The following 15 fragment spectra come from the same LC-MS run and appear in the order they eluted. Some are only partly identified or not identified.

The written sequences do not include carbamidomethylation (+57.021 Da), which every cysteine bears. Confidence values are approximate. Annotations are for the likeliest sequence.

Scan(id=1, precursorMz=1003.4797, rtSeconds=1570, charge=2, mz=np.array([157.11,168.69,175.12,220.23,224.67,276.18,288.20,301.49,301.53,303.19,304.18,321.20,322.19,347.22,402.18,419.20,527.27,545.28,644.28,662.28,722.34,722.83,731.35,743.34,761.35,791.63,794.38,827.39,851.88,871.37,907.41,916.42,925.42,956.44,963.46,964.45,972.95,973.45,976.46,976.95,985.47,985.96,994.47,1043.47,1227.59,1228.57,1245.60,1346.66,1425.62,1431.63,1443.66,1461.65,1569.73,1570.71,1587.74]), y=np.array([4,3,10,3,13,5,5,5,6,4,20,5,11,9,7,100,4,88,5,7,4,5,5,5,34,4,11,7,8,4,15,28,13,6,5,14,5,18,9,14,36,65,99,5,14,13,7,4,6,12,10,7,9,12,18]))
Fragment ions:
ion	m/z
y1	175.12
y6	545.28
y8	761.35
y16	1587.74
y16++	794.38
y17++	851.88
y18++	925.42
b2	304.18
b3	419.20
b6	662.28
b11	1245.60
b12	1346.66
b13	1461.65
b13++	731.35
b18++	916.42
y1-H2O	157.11
y8-H2O	743.34
y16-H2O	1569.73
y16-NH3	1570.71
b3-NH3	402.18
b6-H2O	644.28
b11-H2O	1227.59
b11-NH3	1228.57
b13-H2O	1443.66
b13-H2O++	722.34
b13-NH3++	722.83
b18-H2O++	907.41
a2	276.18
parent-H2O++	994.47
ID: RFN[+0.9840]GGEAQRLDTDAGGQGR (prob. 90%)
Precursor error: +4.3 ppm
Explained intensity: 67%
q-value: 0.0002

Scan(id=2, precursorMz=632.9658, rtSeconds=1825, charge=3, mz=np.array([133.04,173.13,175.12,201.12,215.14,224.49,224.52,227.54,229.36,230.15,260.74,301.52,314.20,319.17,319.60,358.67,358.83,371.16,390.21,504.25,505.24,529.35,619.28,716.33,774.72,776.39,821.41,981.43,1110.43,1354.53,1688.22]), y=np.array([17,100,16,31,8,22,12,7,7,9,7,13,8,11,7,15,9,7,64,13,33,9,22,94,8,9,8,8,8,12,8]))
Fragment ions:
ion	m/z
y1	175.12
y3	319.17
y4	390.21
y5	505.24
y6	619.28
y7	716.33
y7++	358.67
y12	1354.53
b2	201.12
b3	314.20
a2	173.13
int. TK	230.15
immonium C(cam)	133.04
ID: TVLTKDESFCPNN[+0.9840]ASGR (prob. 55%); or TVLTKDESFCPN[+0.9840]NASGR (prob. 45%)
Positional isomers that this scan does not fully resolve.

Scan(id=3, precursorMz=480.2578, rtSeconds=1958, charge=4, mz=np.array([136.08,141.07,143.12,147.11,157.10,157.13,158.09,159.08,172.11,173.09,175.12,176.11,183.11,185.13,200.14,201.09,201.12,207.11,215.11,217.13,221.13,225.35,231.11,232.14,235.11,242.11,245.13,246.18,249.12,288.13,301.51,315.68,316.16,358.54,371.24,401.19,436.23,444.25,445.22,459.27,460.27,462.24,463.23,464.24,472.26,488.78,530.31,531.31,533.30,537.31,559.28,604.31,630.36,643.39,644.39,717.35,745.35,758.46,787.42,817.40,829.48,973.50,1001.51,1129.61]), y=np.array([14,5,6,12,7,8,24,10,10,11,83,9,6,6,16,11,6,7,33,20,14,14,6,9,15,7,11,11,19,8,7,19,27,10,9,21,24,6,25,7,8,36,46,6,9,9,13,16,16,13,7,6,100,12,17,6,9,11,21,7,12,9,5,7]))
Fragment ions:
ion	m/z
y1	175.12
y5	533.30
y6	630.36
y6++	315.68
y7	758.46
y8	829.48
y9++	488.78
y10++	537.31
y10+++	358.54
b2	159.08
b7	745.35
b13+++	462.24
y1-NH3	158.09
y3-H2O	371.24
b2-H2O	141.07
b3-H2O	242.11
a7	717.35
ID: GTTAEREVPFAKPGSLTR as its M+1 isotope (prob. 90%)
Explained intensity: 39%
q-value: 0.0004

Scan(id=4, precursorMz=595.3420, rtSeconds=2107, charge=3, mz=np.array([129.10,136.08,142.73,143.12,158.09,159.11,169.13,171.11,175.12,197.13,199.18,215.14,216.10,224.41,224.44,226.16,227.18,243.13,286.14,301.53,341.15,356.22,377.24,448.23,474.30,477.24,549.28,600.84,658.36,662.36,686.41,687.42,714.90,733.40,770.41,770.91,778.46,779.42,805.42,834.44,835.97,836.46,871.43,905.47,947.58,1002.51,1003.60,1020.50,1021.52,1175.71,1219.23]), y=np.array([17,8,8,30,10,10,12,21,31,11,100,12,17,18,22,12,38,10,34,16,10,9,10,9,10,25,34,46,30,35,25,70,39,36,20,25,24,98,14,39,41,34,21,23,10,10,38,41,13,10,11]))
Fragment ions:
ion	m/z
y1	175.12
y4	474.30
y6	687.42
y10++	600.84
y11++	658.36
y12++	714.90
y13++	779.42
y14++	835.97
b2	227.18
b3	356.22
y1-NH3	158.09
y13-H2O++	770.41
y13-NH3++	770.91
a2	199.18
int. IE-CO	215.14
int. IE	243.13
ID: IIELDKNRN[+0.9840]NVVLSR (prob. 85%); or IIELDKN[+0.9840]RNNVVLSR (prob. 10%)
Positional isomers that this scan does not fully resolve.
Precursor error: +5.0 ppm
Explained intensity: 45%

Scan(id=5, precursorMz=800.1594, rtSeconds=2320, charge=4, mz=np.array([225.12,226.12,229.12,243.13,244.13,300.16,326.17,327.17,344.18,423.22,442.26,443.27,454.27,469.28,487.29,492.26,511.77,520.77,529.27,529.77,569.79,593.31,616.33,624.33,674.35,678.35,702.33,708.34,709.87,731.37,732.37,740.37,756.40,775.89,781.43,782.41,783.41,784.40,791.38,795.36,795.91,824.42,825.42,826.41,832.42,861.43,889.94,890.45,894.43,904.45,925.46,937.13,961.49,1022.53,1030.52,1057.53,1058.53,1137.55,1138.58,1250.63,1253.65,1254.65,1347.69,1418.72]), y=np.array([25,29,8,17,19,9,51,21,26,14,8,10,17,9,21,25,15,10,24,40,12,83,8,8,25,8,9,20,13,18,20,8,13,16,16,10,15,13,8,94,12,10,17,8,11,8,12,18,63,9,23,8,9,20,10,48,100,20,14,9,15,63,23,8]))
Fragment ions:
ion	m/z
y4	492.26
y5	593.31
y6	708.34
y7	795.36
y8	894.43
y9	1022.53
y9++	511.77
y10	1137.55
y11	1250.63
y12	1347.69
y12++	674.35
y13	1418.72
y13++	709.87
y18++	961.49
y26+++	937.13
b5	487.29
b6	616.33
b11	1138.58
b11++	569.79
b14++	740.37
b15++	775.89
b16++	825.42
b17++	889.94
b18++	925.46
b5-H2O	469.28
b6-NH3++	300.16
b14-H2O++	731.37
int. VE	229.12
int. DK	244.13
int. PLD	326.17
int. PLDK	454.27
b17++ isotope	890.45
ID: TTGKVEVTAHNHGFAVEAPLDKVSDTPYGR as its M+1 isotope (prob. 99%)
Explained intensity: 53%
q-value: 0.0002

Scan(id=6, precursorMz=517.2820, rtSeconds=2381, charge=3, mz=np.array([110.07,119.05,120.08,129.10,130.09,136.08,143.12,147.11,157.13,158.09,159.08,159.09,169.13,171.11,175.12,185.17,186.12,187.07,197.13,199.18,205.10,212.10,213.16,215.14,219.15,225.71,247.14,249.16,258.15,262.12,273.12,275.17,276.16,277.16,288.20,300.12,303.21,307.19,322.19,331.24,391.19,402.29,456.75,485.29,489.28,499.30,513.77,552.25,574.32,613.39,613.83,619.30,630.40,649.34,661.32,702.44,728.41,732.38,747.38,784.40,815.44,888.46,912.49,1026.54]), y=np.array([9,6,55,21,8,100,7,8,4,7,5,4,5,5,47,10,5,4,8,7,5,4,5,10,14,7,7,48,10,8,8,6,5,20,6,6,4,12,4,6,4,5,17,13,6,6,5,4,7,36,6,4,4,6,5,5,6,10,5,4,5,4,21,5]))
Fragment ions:
ion	m/z
y1	147.11
y2	303.21
y3	402.29
y5	613.39
y5++	307.19
y6	728.41
y7	815.44
y8	912.49
y8++	456.75
y9	1026.54
y9++	513.77
b2	277.16
y1-H2O	129.10
y1-NH3	130.09
y4-NH3	499.30
a2	249.16
int. LV-CO	185.17
int. NP	212.10
int. LV	213.16
int. VF-CO	219.15
int. VF	247.14
int. FN	262.12
int. PSD	300.12
immonium F	120.08
immonium Y	136.08
ID: YLVFNPSDPNVRK as its M+1 isotope (prob. 99%)
Explained intensity: 61%
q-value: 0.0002

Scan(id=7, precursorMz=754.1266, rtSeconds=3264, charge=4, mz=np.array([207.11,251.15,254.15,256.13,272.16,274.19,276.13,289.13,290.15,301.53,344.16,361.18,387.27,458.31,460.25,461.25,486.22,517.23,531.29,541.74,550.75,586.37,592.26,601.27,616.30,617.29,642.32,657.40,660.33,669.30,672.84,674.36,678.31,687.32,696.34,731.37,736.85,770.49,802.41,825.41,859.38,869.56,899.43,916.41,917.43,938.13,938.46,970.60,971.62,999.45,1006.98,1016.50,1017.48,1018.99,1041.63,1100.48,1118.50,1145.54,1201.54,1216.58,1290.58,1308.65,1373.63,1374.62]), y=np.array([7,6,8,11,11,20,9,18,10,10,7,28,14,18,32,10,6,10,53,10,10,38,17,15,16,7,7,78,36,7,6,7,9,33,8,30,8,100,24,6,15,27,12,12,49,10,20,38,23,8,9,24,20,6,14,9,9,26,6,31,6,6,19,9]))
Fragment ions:
ion	m/z
y2	290.15
y3	361.18
y4	460.25
y5	531.29
y6	660.33
y7	731.37
y8	802.41
y9	917.43
y10	1016.50
y11	1145.54
y12	1216.58
y13++	672.84
y26+++	938.13
b3	272.16
y3-NH3	344.16
y6-H2O	642.32
y9-H2O	899.43
b3-H2O	254.15
b6-NH3	617.29
y26+++ isotope	938.46
ID: TVASFQNTKFELAACKAEVDAAEAVADR as its M+1 isotope (prob. 98%)
Explained intensity: 37%
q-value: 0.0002

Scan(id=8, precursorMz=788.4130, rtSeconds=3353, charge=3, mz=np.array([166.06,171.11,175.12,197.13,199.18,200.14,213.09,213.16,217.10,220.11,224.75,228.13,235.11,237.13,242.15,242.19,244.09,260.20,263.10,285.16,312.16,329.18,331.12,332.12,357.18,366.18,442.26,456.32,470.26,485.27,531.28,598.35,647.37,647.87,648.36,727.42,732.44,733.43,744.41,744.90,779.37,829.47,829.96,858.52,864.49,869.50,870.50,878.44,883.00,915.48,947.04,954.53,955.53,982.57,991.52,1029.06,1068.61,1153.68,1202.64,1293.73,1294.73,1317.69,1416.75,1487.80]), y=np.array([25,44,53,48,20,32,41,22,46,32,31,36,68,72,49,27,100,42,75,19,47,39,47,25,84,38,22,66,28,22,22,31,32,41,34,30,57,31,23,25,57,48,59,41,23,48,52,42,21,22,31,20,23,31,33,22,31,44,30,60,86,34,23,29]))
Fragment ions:
ion	m/z
y2	260.20
y4	456.32
y8	858.52
y12	1317.69
y13	1416.75
y14	1487.80
y14++	744.41
y16++	829.47
b2	263.10
y2-H2O	242.19
b3-H2O	332.12
a2	235.11
y16++ isotope	829.96
ID: FDSENIGIAVDSEKGLMTPVIK (prob. 90%)
Precursor error: +3.4 ppm
Explained intensity: 22%
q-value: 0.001

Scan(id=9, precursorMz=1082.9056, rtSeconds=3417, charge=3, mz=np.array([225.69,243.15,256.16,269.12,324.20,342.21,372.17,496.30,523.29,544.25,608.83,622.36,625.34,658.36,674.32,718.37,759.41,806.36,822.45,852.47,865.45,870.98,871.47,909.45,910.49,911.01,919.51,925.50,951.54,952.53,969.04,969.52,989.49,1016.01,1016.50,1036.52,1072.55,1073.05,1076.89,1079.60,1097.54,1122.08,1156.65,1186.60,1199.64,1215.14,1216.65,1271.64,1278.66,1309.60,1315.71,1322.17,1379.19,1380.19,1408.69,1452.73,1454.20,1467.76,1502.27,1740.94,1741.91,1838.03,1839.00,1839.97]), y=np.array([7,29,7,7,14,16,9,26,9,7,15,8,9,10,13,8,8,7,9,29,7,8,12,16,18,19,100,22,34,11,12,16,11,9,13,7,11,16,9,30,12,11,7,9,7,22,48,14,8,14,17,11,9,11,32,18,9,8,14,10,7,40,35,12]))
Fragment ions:
ion	m/z
y4	496.30
y5	625.34
y7	852.47
y8	951.54
y9	1079.60
y10	1216.65
y10++	608.83
y11	1315.71
y11++	658.36
y15++	822.45
y16	1740.94
y16++	870.98
y17	1838.03
y17++	919.51
y18++	969.04
b3	372.17
b5	544.25
b7	806.36
b11	1309.60
b12	1408.69
b17++	909.45
y3-NH3	342.21
y10-NH3	1199.64
y17-H2O++	910.49
y17-NH3++	911.01
parent-NH3+++	1076.89
int. PPGTGI	523.29
ID: WGQTAFDEFKVVPPGTGIVHQVNIEHLAR as its M+1 isotope (prob. 99%)
Explained intensity: 55%
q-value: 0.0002

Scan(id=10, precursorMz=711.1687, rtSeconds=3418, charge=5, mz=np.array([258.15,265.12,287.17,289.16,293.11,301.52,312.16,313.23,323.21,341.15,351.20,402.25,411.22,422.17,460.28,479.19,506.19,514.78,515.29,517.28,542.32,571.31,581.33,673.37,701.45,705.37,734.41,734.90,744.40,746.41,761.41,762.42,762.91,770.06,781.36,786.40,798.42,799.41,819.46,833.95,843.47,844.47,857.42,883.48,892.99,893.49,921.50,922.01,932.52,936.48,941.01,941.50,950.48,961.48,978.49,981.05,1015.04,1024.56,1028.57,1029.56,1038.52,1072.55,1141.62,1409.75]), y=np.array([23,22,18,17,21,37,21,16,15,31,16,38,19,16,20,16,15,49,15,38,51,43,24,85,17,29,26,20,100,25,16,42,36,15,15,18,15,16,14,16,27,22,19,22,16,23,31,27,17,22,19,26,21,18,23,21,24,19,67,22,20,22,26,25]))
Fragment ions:
ion	m/z
y4	460.28
y6	701.45
y9	1028.57
y9++	514.78
y12	1409.75
y12++	705.37
y14++	833.95
y15++	883.48
y16++	941.01
y2-H2O	258.15
b4-H2O	323.21
y16++ isotope	941.50
ID: LGIGPPVKDGFYYDFDVEKPFHPDDLKAIEK as its M+2 isotope (prob. 60%)

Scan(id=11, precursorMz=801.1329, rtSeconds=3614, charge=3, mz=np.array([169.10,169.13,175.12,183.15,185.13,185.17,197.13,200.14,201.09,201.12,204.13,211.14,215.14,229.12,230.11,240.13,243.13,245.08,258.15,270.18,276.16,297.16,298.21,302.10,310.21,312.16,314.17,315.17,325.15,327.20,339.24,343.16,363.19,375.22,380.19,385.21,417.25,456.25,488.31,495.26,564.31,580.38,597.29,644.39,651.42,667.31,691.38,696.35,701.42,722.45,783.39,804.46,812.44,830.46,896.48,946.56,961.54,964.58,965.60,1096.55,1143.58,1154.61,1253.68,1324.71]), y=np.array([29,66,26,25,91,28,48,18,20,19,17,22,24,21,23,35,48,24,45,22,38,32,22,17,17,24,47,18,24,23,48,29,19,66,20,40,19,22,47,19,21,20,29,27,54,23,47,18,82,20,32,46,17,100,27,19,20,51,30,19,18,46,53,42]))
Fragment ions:
ion	m/z
y2	276.16
y3	375.22
y4	488.31
y6	644.39
y7	701.42
y8	830.46
y12	1154.61
y13	1253.68
y14	1324.71
b2	185.13
b3	298.21
b9	964.58
y2-H2O	258.15
b9-H2O	946.56
int. GVI	270.18
int. ALE	314.17
int. AVN[-17.0265]G	325.15
int. GGVI	327.20
int. PLK	339.24
int. EGGV	343.16
int. ALEA	385.21
int. PLKQI	580.38
int. PLKQIA	651.42
ID: LALEAPLKQIAVN[-17.0265]GGLEGGVIVEK (prob. 70%)

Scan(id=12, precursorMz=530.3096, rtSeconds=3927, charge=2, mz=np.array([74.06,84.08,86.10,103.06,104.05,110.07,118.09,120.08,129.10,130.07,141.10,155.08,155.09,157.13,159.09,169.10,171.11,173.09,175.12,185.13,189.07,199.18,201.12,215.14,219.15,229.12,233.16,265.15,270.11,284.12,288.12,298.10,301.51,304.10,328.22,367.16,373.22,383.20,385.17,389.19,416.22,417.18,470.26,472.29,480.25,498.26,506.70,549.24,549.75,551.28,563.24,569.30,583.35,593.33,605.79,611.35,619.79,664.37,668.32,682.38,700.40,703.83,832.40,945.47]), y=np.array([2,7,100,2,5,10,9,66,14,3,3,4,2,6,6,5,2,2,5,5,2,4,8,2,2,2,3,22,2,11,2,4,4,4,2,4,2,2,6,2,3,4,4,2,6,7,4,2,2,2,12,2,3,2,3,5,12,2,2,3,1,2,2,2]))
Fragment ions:
ion	m/z
y1	118.09
y2	265.15
b2	185.13
b6	569.30
b7	682.38
b6-H2O	551.28
b7-H2O	664.37
a2	157.13
int. AP-CO	141.10
int. PG	155.08
int. AP	169.10
int. TL	215.14
int. GET-H2O	270.11
int. GET	288.12
int. TLI	328.22
int. PGET	385.17
int. PGETL	498.26
immonium T	74.06
immonium L/I	86.10
immonium F	120.08
ID: IAPGETLIFV (prob. 75%)

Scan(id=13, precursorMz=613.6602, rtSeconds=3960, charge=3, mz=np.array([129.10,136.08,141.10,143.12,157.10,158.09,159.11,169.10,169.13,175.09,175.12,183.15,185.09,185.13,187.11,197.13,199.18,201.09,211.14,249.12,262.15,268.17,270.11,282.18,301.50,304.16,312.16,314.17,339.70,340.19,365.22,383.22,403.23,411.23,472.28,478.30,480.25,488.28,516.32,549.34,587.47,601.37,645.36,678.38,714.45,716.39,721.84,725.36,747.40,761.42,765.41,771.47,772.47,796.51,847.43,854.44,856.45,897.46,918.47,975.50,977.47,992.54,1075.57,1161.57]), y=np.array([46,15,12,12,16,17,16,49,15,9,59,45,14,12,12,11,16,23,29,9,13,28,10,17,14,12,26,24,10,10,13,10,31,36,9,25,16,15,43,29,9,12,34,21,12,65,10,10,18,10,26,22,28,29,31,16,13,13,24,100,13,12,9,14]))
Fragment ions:
ion	m/z
y1	175.12
y2	304.16
y3	403.23
y4	516.32
y5	645.36
y6	716.39
y7	847.43
y8	918.47
y9	975.50
y11	1161.57
b2	169.10
b3	268.17
b4	365.22
b5	478.30
b6	549.34
b7	678.38
b8	765.41
b11	992.54
y1-NH3	158.09
y5-H2O++	314.17
b8-H2O	747.40
a2	141.10
int. VG-CO	129.10
int. VG	157.10
int. SV-CO	159.11
int. VP-CO	169.13
int. PL-CO	183.15
int. LA	185.13
int. SV	187.11
int. VP	197.13
int. AE	201.09
int. PL	211.14
int. PLA	282.18
int. PLAE	411.23
ID: PAVPLAESVGAMAELVER (prob. 99%)
Precursor error: -1.1 ppm
Explained intensity: 70%
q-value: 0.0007

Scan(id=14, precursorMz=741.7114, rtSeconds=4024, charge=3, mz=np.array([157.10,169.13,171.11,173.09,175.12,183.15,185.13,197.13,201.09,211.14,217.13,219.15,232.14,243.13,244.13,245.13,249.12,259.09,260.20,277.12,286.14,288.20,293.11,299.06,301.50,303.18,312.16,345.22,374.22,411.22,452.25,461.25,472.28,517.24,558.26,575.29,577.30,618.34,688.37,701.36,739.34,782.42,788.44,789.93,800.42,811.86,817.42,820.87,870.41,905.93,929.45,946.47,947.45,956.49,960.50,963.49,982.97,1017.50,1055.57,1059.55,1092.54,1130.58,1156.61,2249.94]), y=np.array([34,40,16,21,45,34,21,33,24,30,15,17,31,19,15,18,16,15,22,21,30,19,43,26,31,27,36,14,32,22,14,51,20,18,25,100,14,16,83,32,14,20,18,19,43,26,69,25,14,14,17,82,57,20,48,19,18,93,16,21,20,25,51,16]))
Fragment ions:
ion	m/z
y1	175.12
y2	232.14
y3	303.18
y4	374.22
y5	461.25
y6	575.29
y7	688.37
y8	817.42
y9	946.47
y10	1017.50
y11	1130.58
b5	517.24
b7	701.36
b8	800.42
b9	963.49
b10	1092.54
y6-NH3	558.26
y9-NH3	929.45
b8-H2O	782.42
int. GV	157.10
int. AV	171.11
int. AE-CO	173.09
int. LA	185.13
int. AE	201.09
int. EL	243.13
int. EE	259.09
int. YE	293.11
ID: MTQGVLAVYELAEEINSAAGR as its M+1 isotope (prob. 99%)
Explained intensity: 54%
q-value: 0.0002

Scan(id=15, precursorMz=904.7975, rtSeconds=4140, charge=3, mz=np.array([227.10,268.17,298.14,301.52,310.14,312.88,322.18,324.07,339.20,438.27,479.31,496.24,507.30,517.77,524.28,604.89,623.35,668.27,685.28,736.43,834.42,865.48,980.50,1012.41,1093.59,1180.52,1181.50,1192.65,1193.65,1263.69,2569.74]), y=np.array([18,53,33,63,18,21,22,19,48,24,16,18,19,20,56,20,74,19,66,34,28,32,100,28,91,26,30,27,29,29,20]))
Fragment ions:
ion	m/z
y2	322.18
y4	524.28
y5	623.35
y6	736.43
y7	865.48
y8	980.50
y9	1093.59
y10	1192.65
y11	1263.69
b7	685.28
b10	1012.41
b12	1180.52
int. PE	227.10
int. PGL	268.17
int. PEA	298.14
int. APGL	339.20
int. PGLAV	438.27
int. PEAPT	496.24
y10 isotope	1193.65
ID: QSGDPEAPTEPAPGLAVLDELVTTFR as its M+2 isotope (prob. 90%)
Explained intensity: 73%
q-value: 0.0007

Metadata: Sample from Streptomyces peucetius subsp. caesius. The peptides result from digestion with trypsin. Setup: Q Exactive HF, HCD.